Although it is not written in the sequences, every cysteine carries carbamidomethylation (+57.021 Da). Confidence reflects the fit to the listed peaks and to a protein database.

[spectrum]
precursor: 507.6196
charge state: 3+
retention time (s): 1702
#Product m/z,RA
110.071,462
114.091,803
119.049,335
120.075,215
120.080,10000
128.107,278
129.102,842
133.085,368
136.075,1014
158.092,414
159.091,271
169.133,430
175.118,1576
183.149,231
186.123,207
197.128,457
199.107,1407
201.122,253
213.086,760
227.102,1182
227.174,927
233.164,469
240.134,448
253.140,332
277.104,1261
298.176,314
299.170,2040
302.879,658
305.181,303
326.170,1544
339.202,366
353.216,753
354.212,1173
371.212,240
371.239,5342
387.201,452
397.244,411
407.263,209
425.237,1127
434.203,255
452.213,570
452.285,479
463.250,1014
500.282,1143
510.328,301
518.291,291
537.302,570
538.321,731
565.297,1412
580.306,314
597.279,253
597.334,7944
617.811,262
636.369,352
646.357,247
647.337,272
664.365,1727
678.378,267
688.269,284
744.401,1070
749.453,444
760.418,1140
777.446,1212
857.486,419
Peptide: [-17.0265]-QKPDIVLFPEPVR - 0.99
Precursor error: -1.9 ppm | Intensity explained: 76% | Order taken from the database: Q1-K2, P3-D4, P11-V12
Annotated peaks: 120.080 [immonium F] | 158.092 [y1-NH3] | 169.133 [PV-CO internal] | 175.118 [y1] | 186.123 [y3^2] | 197.128 [PV internal] | 199.107 [PE-CO internal] | 213.086 [PD internal] | 227.102 [PE internal] | 240.134 [b2] | 299.170 [y5^2] | 326.170 [PDI internal] | 354.212 [y3-NH3] | 371.239 [y3] | 425.237 [PDIV internal] | 434.203 [b4-H2O] | 452.213 [b4] | 500.282 [y4] | 537.302 [a5] | 538.321 [PDIVL internal] | 565.297 [b5] | 580.306 [y5-NH3] | 597.334 [y5] | 636.369 [a6] | 646.357 [b6-H2O] | 647.337 [b6-NH3] | 664.365 [b6] | 744.401 [y6] | 749.453 [a7] | 760.418 [b7-NH3] | 777.446 [b7] | 857.486 [y7]

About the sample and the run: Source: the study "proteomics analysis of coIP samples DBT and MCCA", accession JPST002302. The sample under study is from Mus musculus. Heart lysates in RIPA buffer immunoprecipitated with anti-DBT, anti-MCCA or IgG on protein G beads; tryptic peptides analysed label-free by nanoLC C18 on Q Exactive HF, positive ESI, data-dependent acquisition. Experimental condition: genotype: wild type; treatment: anti-MCCA antibody pull-down. Enzymatic digestion was performed using trypsin. Precursors were fragmented using HCD.